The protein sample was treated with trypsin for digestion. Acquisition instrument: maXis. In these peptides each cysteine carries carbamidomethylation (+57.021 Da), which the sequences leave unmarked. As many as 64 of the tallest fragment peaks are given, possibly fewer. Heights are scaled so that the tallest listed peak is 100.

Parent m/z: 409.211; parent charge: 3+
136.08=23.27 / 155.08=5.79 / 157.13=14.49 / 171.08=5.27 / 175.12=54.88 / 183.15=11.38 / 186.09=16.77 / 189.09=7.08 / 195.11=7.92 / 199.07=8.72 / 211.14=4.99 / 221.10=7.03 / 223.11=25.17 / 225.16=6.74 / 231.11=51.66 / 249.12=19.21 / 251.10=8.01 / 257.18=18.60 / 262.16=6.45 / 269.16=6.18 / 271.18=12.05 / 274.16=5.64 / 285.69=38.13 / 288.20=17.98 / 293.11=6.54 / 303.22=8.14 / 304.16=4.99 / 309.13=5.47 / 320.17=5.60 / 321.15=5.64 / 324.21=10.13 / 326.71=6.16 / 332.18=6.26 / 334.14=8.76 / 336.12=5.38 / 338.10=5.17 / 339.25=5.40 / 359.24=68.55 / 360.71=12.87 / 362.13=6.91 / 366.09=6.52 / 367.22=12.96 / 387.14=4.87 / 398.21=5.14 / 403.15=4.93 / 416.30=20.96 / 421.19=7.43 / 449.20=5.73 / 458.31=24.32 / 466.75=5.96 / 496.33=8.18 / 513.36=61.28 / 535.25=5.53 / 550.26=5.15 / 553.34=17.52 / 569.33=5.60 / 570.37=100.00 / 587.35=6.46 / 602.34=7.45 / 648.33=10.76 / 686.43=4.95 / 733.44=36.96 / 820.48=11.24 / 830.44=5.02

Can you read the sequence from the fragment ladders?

The neutral mass of the precursor (m/z 409.211, 3+) is 1224.611 Da.

y ions read from the C-terminal end; the starting point is water plus a proton (19.018):
y1 175.12: +156.10 = R
y2 303.22: +128.10 = K
y3 416.30: +113.08 = L/I
y4 513.36: +97.06 = P
y5 570.37: +57.01 = G
y6 733.44: +163.07 = Y
y7 820.48: +87.04 = S
What remains between the final y ion and the whole peptide (MH+)? 405.14 = residues left unassigned

Sequence with mass gaps: <gap 405.14>SYGPLKR. I and L are not distinguished.

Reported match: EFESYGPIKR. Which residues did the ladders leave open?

EFE weighs 405.154, for the gap of 405.14.
Total: 1224.614 Da calculated, 1224.611 Da from the precursor.

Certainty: very high, 99%
Labelled peaks: 136.08 imm Y | 155.08 internal-GP | 175.12 y1 | 183.15 internal-PI-28 | 211.14 internal-PI | 223.11 internal-SY-28 | 249.12 a2 | 251.10 internal-SY | 257.18 y4^2+ | 285.69 y5^2+ | 303.22 y2 | 367.22 y6^2+ | 416.30 y3 | 466.75 y8-17^2+ | 496.33 y4-17 | 513.36 y4 | 553.34 y5-17 | 570.37 y5 | 733.44 y6 | 820.48 y7